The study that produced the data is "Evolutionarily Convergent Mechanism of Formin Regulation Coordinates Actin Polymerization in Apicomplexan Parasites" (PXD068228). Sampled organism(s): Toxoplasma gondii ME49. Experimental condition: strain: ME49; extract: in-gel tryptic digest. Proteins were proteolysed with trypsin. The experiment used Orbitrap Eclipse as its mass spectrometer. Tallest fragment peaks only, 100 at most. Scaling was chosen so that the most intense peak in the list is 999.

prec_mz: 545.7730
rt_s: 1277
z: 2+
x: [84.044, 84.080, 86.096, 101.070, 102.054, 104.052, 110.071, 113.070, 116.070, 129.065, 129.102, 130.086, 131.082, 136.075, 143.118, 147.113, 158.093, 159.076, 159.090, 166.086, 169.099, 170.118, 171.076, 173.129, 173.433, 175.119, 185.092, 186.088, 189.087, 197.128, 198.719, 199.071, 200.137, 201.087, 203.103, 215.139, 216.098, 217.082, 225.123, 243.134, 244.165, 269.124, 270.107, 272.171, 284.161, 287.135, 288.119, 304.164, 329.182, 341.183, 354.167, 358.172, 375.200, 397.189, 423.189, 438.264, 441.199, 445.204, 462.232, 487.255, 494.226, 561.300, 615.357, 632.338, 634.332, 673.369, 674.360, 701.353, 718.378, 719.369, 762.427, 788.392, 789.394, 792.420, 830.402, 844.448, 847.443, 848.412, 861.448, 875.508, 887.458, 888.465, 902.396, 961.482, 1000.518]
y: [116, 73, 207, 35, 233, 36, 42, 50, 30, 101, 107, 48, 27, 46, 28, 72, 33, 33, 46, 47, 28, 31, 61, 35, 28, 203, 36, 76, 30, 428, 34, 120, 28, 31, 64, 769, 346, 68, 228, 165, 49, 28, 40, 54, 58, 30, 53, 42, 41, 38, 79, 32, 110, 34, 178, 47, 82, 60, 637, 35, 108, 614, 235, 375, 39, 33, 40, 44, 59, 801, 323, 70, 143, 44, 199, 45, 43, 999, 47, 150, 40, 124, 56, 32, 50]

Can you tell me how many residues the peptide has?
10 residues.

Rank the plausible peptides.
EIESAVSAER
Chance of being right: 0.99

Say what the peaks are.
imm E-H2O = 84.044, imm L/I = 86.096, a1 = 102.054, internal-SA-CO = 131.082, y1-NH3 = 158.093, internal-SA = 159.076, y1 = 175.119, internal-ES-CO = 189.087, internal-ES-H2O = 199.071, internal-AE = 201.087, a2 = 215.139, internal-ES = 217.082, b2-H2O = 225.123, b2 = 243.134, internal-ESA-H2O = 270.107, y2-NH3 = 287.135, internal-ESA = 288.119, y2 = 304.164, internal-AVSA = 329.182, b3-H2O = 354.167, y3-NH3 = 358.172, y3 = 375.200, b4-H2O = 441.199, y4-NH3 = 445.204, y4 = 462.232, y5 = 561.300, y6 = 632.338, y7-H2O = 701.353, y7 = 719.369, y8-H2O = 830.402, y8 = 848.412

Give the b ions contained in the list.
b2.

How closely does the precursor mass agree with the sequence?
Calculation gives m/z 545.7724, hence an error of +1.1 ppm.

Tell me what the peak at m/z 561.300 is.
For m/z 561.300, the assignment is y5: the last 5 residues (VSAER), charge 1+.

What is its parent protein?
Uncharacterized protein (TGME49_265840, S8G7H9), residues 643 to 652.